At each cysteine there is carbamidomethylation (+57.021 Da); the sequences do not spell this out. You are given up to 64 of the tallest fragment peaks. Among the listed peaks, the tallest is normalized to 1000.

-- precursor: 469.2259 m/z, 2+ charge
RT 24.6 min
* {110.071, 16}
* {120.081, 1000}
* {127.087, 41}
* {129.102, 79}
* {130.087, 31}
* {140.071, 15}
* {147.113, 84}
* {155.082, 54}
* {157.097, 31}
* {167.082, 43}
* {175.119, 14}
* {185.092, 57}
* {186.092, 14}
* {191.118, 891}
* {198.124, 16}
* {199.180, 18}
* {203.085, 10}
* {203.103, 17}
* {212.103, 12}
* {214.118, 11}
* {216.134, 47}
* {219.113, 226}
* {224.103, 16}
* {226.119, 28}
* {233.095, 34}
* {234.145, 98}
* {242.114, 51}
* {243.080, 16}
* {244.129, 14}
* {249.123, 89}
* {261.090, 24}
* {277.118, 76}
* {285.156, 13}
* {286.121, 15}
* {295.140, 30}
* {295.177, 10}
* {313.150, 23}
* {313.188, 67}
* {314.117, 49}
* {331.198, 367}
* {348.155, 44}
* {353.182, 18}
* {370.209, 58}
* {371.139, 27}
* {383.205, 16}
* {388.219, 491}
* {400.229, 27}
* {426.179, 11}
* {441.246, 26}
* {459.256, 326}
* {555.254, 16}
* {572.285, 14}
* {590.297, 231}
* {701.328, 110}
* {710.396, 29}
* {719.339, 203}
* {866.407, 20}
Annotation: 120.081 is immonium F, 191.118 is a2, 388.219 is y4, 331.198 is y3, 459.256 is y5, 590.297 is y6, 219.113 is b2, 719.339 is y7, 701.328 is y7-H2O, 234.145 is y2, 249.123 is int(FE-CO), 147.113 is y1, 129.102 is y1-H2O, 277.118 is int(FE), 313.188 is y3-H2O, 370.209 is y4-H2O, 185.092 is int(PS), 155.082 is int(GP), 242.114 is int(GPS), 216.134 is y2-H2O, 348.155 is b3, 167.082 is int(PS-H2O), 127.087 is int(GP-CO), 233.095 is int(EM-CO), 130.087 is y1-NH3, 157.097 is int(PS-CO), 226.119 is int(AGP), 441.246 is y5-H2O, 261.090 is int(EM), 313.150 is int(AGPS), 866.407 is y8, 224.103 is int(GPS-H2O), 243.080 is int(EM-H2O), 572.285 is y6-H2O, 203.085 is int(MA)
Shortlist:
1. AFEMAGPSK (0.99)
Modifications: none; Formula: C41H64N10O13S; Theoretical neutral mass: 936.4375 Da; Mass error: -0.3 ppm; Neutral mass: 936.437 Da; Residues whose order the peaks leave open: none

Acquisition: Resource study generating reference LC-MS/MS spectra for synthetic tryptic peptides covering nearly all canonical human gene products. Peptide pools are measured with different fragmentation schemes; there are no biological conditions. Dissociation method: HCD. The sample consists of synthetic peptides.